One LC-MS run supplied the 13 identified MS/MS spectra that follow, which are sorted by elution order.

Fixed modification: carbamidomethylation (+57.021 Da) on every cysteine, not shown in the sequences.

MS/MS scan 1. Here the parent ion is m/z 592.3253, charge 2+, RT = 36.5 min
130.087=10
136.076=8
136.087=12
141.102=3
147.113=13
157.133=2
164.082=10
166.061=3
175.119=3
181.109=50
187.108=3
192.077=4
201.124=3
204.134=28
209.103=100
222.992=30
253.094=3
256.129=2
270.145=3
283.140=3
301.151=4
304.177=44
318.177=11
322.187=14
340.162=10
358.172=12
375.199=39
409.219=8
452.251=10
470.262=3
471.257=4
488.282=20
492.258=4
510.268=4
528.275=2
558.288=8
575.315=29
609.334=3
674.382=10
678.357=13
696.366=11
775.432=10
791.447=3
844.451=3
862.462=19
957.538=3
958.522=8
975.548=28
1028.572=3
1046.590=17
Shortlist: {"HALSTVSIGNGK": "99%"}
Peak assignments: 130.087 (y1-NH3), 147.113 (y1), 181.109 (a2), 187.108 (y2-NH3), 201.124 (internal-LS), 204.134 (y2), 209.103 (b2), 301.151 (y3-NH3), 304.177 (b3-H2O), 318.177 (y3), 322.187 (b3), 358.172 (y4-NH3), 375.199 (y4), 409.219 (b4), 471.257 (y5-NH3), 488.282 (y5), 492.258 (b5-H2O), 510.268 (b5), 558.288 (y6-NH3), 575.315 (y6), 609.334 (b6), 674.382 (y7), 678.357 (b7-H2O), 696.366 (b7), 775.432 (y8), 791.447 (b8-H2O), 844.451 (y9-H2O), 862.462 (y9), 957.538 (y10-H2O), 958.522 (y10-NH3), 975.548 (y10), 1028.572 (y11-H2O), 1046.590 (y11)

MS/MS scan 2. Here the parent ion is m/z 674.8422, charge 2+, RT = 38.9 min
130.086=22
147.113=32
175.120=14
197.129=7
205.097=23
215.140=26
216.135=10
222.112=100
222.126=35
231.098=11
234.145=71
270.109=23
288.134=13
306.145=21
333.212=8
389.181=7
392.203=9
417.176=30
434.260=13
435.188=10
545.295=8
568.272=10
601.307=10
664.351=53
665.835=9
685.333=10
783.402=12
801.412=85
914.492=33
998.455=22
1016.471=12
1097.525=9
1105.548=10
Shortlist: {"FGTEIHTETVSK": "99%"}
Peak assignments: 130.086 (y1-NH3), 147.113 (y1), 205.097 (b2), 216.135 (y2-H2O), 231.098 (internal-TE), 234.145 (y2), 288.134 (b3-H2O), 306.145 (b3), 333.212 (y3), 392.203 (y7-H2O(2+)), 417.176 (b4-H2O), 434.260 (y4), 435.188 (b4), 545.295 (y5-H2O), 601.307 (y11(2+)), 664.351 (y6), 665.835 (parent-H2O(2+)), 685.333 (b6), 783.402 (y7-H2O), 801.412 (y7), 914.492 (y8), 998.455 (b9-H2O), 1016.471 (b9), 1097.525 (b10-H2O)

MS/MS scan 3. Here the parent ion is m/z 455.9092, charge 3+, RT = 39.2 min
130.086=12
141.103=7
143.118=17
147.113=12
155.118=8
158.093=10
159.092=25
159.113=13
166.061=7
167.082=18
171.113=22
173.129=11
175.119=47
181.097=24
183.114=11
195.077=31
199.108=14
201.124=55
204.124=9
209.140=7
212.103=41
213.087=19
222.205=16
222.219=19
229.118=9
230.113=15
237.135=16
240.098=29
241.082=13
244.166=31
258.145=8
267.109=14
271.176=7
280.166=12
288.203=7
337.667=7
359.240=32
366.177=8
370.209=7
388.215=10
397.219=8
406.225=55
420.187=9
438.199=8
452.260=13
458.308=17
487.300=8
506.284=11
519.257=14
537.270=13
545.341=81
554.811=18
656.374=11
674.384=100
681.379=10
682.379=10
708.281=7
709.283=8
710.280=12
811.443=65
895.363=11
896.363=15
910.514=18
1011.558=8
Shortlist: {"QEPTVHESVAIR": "99%"}
Peak assignments: 143.118 (internal-VA-CO), 158.093 (y1-NH3), 171.113 (internal-VA), 173.129 (internal-TV-CO), 175.119 (y1), 181.097 (internal-PT-H2O), 183.114 (internal-TV-H2O), 199.108 (internal-PT), 201.124 (internal-TV), 209.140 (internal-VH-CO), 230.113 (a2), 237.135 (internal-VH), 240.098 (b2-H2O), 241.082 (b2-NH3), 258.145 (internal-SVA), 267.109 (internal-HE), 271.176 (y2-NH3), 288.203 (y2), 337.667 (b6-H2O(2+)), 359.240 (y3), 366.177 (internal-VHE), 370.209 (y10(3+)), 397.219 (y7-H2O(2+)), 406.225 (y7(2+)), 438.199 (b4-H2O), 458.308 (y4), 506.284 (y9(2+)), 537.270 (b5-H2O), 545.341 (y5), 554.811 (y10(2+)), 656.374 (y6-H2O), 674.384 (y6), 811.443 (y7), 910.514 (y8), 1011.558 (y9)

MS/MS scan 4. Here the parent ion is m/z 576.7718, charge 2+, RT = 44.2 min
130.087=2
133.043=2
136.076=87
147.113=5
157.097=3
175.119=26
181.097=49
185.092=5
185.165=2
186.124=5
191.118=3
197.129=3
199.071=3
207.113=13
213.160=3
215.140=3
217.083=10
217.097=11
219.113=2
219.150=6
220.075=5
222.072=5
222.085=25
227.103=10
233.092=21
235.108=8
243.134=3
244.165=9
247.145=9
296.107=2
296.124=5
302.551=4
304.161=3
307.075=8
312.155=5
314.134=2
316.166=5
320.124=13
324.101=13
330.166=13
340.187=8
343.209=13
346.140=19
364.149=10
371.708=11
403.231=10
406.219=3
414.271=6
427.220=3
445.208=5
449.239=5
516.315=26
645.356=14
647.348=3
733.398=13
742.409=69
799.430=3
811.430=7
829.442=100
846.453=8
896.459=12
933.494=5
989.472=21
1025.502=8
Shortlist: {"YCSPELVER": "99%"}
Peak assignments: 133.043 (imm. C(cam)), 136.076 (imm. Y), 157.097 (internal-SP-CO), 175.119 (y1), 185.092 (internal-SP), 185.165 (internal-LV-CO), 213.160 (internal-LV), 215.140 (internal-EL-CO), 227.103 (internal-PE), 243.134 (internal-EL), 296.107 (a2), 296.124 (internal-SPE-H2O), 304.161 (y2), 314.134 (internal-SPE), 324.101 (b2), 340.187 (internal-PEL), 371.708 (y6(2+)), 403.231 (y3), 406.219 (y7-H2O(2+)), 427.220 (internal-SPEL), 516.315 (y4), 645.356 (y5), 742.409 (y6), 811.430 (y7-H2O), 829.442 (y7), 989.472 (y8)

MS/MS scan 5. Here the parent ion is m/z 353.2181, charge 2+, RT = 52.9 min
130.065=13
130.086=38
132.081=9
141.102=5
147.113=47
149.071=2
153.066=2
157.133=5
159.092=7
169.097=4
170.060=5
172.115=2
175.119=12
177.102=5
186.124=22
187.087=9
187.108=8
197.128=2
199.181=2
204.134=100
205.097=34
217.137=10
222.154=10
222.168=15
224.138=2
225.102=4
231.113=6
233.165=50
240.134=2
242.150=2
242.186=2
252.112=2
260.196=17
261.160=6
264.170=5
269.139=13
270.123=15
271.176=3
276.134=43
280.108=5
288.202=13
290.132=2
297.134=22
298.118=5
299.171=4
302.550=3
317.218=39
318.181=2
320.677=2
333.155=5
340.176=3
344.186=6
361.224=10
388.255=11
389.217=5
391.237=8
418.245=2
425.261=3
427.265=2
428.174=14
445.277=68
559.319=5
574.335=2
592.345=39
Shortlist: {"LFGAIGK": "99%"}
Peak assignments: 130.086 (y1-NH3), 147.113 (y1), 177.102 (internal-FG-CO), 186.124 (y2-H2O), 187.108 (y2-NH3), 204.134 (y2), 205.097 (internal-FG), 233.165 (a2), 242.150 (internal-GAI), 261.160 (b2), 276.134 (internal-FGA), 299.171 (internal-GAIG), 317.218 (y3), 318.181 (b3), 361.224 (a4), 388.255 (y4), 389.217 (b4), 445.277 (y5), 559.319 (b6), 592.345 (y6)

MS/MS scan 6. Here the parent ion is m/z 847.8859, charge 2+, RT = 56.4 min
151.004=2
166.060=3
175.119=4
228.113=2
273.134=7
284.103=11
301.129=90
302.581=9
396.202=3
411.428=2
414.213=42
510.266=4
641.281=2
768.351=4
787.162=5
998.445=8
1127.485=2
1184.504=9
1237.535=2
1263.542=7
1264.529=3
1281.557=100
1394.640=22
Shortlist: {"YHLPGETEEEFSTR": "99%"}
Peak assignments: 175.119 (y1), 273.134 (a2), 301.129 (b2), 396.202 (b3-H2O), 414.213 (b3), 510.266 (y4), 641.281 (y11(2+)), 768.351 (y6), 998.445 (y8), 1127.485 (y9), 1184.504 (y10), 1263.542 (y11-H2O), 1264.529 (y11-NH3), 1281.557 (y11), 1394.640 (y12)

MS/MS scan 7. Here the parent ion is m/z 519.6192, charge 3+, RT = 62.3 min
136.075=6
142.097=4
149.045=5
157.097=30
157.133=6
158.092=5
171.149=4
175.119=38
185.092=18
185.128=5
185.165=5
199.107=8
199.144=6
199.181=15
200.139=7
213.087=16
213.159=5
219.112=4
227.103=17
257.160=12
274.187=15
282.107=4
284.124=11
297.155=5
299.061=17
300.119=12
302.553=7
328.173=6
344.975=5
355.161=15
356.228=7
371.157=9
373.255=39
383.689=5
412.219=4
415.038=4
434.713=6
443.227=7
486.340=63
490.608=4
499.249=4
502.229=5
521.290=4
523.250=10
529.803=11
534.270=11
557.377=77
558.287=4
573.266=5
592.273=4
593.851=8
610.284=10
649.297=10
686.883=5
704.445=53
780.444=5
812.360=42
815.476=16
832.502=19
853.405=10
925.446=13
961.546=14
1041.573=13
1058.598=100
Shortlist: {"SPDAKPEQFAIVVR": "99%"}
Peak assignments: 157.097 (a2), 157.133 (internal-AI-CO), 158.092 (y1-NH3), 171.149 (internal-VV-CO), 175.119 (y1), 185.092 (b2), 185.128 (internal-AI), 185.165 (internal-IV-CO), 199.107 (internal-PE-CO), 199.144 (internal-VV), 200.139 (internal-AK), 213.087 (internal-PD), 213.159 (internal-IV), 219.112 (internal-FA), 227.103 (internal-PE), 257.160 (y2-NH3), 274.187 (y2), 282.107 (b3-H2O), 284.124 (internal-PDA), 300.119 (b3), 355.161 (internal-PEQ), 356.228 (y3-NH3), 371.157 (b4), 373.255 (y3), 412.219 (internal-PDAK), 486.340 (y4), 490.608 (y13(3+)), 499.249 (b5), 502.229 (internal-PEQF), 521.290 (y9-NH3(2+)), 529.803 (y9(2+)), 557.377 (y5), 573.266 (internal-PEQFA), 593.851 (y10(2+)), 686.883 (y12(2+)), 704.445 (y6), 815.476 (y7-NH3), 832.502 (y7), 853.405 (b8), 961.546 (y8), 1041.573 (y9-NH3), 1058.598 (y9)

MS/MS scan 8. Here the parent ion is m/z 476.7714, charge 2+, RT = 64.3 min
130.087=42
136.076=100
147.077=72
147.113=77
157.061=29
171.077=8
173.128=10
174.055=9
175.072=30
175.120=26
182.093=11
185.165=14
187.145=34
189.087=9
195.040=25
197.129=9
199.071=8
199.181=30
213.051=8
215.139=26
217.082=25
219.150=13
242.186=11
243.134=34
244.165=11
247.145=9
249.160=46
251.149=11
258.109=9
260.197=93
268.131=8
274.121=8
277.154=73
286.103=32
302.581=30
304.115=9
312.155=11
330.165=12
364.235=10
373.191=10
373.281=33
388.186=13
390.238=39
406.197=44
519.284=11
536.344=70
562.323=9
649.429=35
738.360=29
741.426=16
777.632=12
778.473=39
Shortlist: {"SSELYILK": "99%"}
Peak assignments: 130.087 (y1-NH3), 136.076 (imm. Y), 147.077 (a2), 147.113 (y1), 157.061 (b2-H2O), 175.072 (b2), 189.087 (internal-SE-CO), 199.071 (internal-SE-H2O), 215.139 (internal-EL-CO), 217.082 (internal-SE), 242.186 (y2-H2O), 243.134 (internal-EL), 249.160 (internal-LY-CO), 260.197 (y2), 277.154 (internal-LY), 286.103 (b3-H2O), 304.115 (b3), 312.155 (internal-SEL-H2O), 330.165 (internal-SEL), 373.281 (y3), 388.186 (internal-ELY-H2O), 390.238 (internal-LYI), 406.197 (internal-ELY), 519.284 (internal-ELYI), 536.344 (y4), 649.429 (y5), 778.473 (y6)

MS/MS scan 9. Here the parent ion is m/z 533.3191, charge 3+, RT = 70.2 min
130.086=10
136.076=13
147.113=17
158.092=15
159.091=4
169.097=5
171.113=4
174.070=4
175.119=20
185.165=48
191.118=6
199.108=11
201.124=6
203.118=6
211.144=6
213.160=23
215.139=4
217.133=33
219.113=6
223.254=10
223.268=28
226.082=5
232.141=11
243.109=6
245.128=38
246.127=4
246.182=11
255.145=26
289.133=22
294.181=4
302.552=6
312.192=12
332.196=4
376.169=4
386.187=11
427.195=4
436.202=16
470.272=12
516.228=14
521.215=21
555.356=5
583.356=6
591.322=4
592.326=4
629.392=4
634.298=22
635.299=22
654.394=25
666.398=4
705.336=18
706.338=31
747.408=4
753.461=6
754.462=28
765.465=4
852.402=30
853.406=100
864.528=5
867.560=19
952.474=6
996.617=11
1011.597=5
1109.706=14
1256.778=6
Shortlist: {"VNQFIEVRPGIVVK": "90%"}
Peak assignments: 130.086 (y1-NH3), 147.113 (y1), 246.182 (y2), 555.356 (y10(2+)), 996.617 (y9), 1109.706 (y10), 1256.778 (y11)
Probable second peptide in the scan: LVFAICEGR (2+), giving 175.119 (y1), 213.160 (b2), 232.141 (y2), 521.215 (y4), 634.298 (y5), 705.336 (y6), 852.402 (y7)

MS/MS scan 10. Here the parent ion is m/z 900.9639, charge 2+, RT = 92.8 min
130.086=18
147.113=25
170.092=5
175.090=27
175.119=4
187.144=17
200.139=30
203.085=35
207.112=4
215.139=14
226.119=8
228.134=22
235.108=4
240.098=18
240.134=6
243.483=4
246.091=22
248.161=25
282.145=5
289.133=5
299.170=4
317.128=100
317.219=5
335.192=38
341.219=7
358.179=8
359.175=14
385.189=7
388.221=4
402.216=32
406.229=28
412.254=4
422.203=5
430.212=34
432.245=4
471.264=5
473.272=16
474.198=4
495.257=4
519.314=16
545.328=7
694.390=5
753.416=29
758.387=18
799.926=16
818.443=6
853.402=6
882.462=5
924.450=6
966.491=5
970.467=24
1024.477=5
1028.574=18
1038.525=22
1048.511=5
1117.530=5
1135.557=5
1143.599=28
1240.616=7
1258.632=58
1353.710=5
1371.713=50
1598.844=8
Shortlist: {"AMNLLDDKFSFLASTK": "99%"}
Peak assignments: 130.086 (y1-NH3), 147.113 (y1), 175.090 (a2), 200.139 (internal-NL-CO), 203.085 (b2), 207.112 (internal-FS-CO), 228.134 (internal-NL), 235.108 (internal-FS), 246.091 (internal-MN), 248.161 (y2), 289.133 (a3), 317.128 (b3), 335.192 (y3), 341.219 (internal-NLL), 359.175 (internal-MNL), 388.221 (y4-H2O), 402.216 (a4), 406.229 (y4), 430.212 (b4), 495.257 (internal-FSFL), 519.314 (y5), 753.416 (y7), 799.926 (y14(2+)), 1028.574 (y9), 1048.511 (b9), 1117.530 (b10-H2O), 1143.599 (y10), 1240.616 (y11-H2O), 1258.632 (y11), 1353.710 (y12-H2O), 1371.713 (y12), 1598.844 (y14)

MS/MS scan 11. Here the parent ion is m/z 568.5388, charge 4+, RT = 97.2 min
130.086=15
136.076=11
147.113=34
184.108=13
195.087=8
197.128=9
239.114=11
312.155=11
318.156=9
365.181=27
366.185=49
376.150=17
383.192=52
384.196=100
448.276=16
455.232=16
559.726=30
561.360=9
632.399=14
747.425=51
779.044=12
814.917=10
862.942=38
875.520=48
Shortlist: {"NPPTHPSYEEMIKDAITSLK": "90%"}
Peak assignments: 130.086 (y1-NH3), 136.076 (imm. Y), 147.113 (y1), 184.108 (a2), 239.114 (internal-TH), 448.276 (y4), 561.360 (y5), 632.399 (y6), 747.425 (y7), 862.942 (y15(2+)), 875.520 (y8)

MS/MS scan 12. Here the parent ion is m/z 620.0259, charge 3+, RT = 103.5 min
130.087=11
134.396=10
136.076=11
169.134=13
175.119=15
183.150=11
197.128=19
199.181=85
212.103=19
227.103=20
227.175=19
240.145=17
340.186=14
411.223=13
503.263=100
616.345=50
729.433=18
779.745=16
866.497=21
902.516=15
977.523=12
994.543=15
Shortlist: {"ILNPELAIQHILPCVK": "90%"}
Peak assignments: 130.087 (y1-NH3), 199.181 (a2), 212.103 (internal-NP), 227.103 (internal-PE), 227.175 (b2), 340.186 (internal-PEL), 411.223 (internal-PELA), 503.263 (y4), 616.345 (y5), 729.433 (y6), 866.497 (y7), 977.523 (y8-NH3), 994.543 (y8)

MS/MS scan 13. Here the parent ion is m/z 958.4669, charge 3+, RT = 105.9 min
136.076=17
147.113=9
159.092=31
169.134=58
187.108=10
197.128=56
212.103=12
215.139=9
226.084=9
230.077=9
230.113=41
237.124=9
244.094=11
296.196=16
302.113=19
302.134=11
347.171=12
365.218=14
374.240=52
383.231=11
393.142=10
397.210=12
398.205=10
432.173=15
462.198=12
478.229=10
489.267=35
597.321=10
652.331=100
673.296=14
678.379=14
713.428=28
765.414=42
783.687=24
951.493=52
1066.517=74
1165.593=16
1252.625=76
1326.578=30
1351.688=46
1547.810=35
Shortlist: {"GATYSTQSVSTNEPVVSVDWLYDNLK": "90%"}
Peak assignments: 136.076 (imm. Y), 147.113 (y1), 159.092 (imm. W), 169.134 (internal-PV-CO), 187.108 (internal-SV), 197.128 (internal-PV), 212.103 (b3-H2O), 226.084 (internal-NE-H2O), 230.077 (internal-DN), 230.113 (b3), 244.094 (internal-NE), 296.196 (internal-PVV), 302.113 (internal-DW), 302.134 (internal-SVD), 374.240 (y3), 383.231 (internal-PVVS), 393.142 (internal-YDN), 432.173 (internal-STNE), 462.198 (b5-H2O), 489.267 (y4), 597.321 (internal-PVVSVD), 652.331 (y5), 765.414 (y6), 951.493 (y7), 1066.517 (y8), 1165.593 (y9), 1252.625 (y10), 1326.578 (b13), 1351.688 (y11), 1547.810 (y13)

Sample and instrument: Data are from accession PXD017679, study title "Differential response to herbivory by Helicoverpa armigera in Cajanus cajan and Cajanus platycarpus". Derived from Cajanus cajan. Conditions of this sample: material: leaf. The protease used was trypsin. The instrument was Q Exactive HF.